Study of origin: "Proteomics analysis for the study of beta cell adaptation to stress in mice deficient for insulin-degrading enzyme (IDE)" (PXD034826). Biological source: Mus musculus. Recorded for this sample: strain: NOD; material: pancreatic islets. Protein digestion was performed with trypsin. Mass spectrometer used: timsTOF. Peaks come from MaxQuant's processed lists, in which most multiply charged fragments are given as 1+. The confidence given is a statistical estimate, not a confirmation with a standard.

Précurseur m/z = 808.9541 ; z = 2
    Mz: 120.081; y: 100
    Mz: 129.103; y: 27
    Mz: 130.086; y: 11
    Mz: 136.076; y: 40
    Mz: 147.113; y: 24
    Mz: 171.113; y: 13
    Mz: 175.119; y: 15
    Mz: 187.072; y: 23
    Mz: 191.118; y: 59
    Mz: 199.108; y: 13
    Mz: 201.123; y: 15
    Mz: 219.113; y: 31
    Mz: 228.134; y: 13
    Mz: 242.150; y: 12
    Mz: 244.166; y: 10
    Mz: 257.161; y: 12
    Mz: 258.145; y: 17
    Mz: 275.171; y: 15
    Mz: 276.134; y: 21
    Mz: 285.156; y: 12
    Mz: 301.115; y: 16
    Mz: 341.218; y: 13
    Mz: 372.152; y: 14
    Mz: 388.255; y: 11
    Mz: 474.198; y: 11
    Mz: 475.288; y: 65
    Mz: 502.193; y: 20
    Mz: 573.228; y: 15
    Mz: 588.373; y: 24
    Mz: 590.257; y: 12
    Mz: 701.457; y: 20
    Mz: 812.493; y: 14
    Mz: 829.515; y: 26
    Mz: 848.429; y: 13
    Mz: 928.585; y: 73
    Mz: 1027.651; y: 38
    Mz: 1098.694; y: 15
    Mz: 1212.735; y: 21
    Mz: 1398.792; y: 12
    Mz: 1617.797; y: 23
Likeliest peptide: AFGENAVVQLISLQK (0.99)
Calculated monoisotopic mass: 1615.8934 Da
Mass error: +0.2 ppm
Explained intensity: 87%
Cleavages seen: 13 of 14
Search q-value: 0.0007
Species: Mus musculus
Measured neutral mass: 1615.894 Da
Fragment annotation:
    Mz: 120.081; y: 100; annotation: imm(F)
    Mz: 129.103; y: 27; annotation: y1-18
    Mz: 130.086; y: 11; annotation: y1-17
    Mz: 136.076; y: 40; annotation: ?
    Mz: 147.113; y: 24; annotation: y1
    Mz: 171.113; y: 13; annotation: internal-AV
    Mz: 175.119; y: 15; annotation: ?
    Mz: 187.072; y: 23; annotation: internal-GE
    Mz: 191.118; y: 59; annotation: a2
    Mz: 199.108; y: 13; annotation: ?
    Mz: 201.123; y: 15; annotation: internal-IS
    Mz: 219.113; y: 31; annotation: b2
    Mz: 228.134; y: 13; annotation: internal-VQ
    Mz: 242.150; y: 12; annotation: internal-QL
    Mz: 244.166; y: 10; annotation: ?
    Mz: 257.161; y: 12; annotation: y2-18
    Mz: 258.145; y: 17; annotation: y2-17
    Mz: 275.171; y: 15; annotation: y2
    Mz: 276.134; y: 21; annotation: b3
    Mz: 285.156; y: 12; annotation: internal-NAV
    Mz: 301.115; y: 16; annotation: internal-GEN
    Mz: 341.218; y: 13; annotation: internal-VQL
    Mz: 372.152; y: 14; annotation: internal-GENA
    Mz: 388.255; y: 11; annotation: y3
    Mz: 474.198; y: 11; annotation: ?
    Mz: 475.288; y: 65; annotation: y4
    Mz: 502.193; y: 20; annotation: b5-17
    Mz: 573.228; y: 15; annotation: b6-17
    Mz: 588.373; y: 24; annotation: y5
    Mz: 590.257; y: 12; annotation: b6
    Mz: 701.457; y: 20; annotation: y6
    Mz: 812.493; y: 14; annotation: y7-17
    Mz: 829.515; y: 26; annotation: y7
    Mz: 848.429; y: 13; annotation: ?
    Mz: 928.585; y: 73; annotation: y8
    Mz: 1027.651; y: 38; annotation: y9
    Mz: 1098.694; y: 15; annotation: y10
    Mz: 1212.735; y: 21; annotation: y11
    Mz: 1398.792; y: 12; annotation: y13
    Mz: 1617.797; y: 23; annotation: ?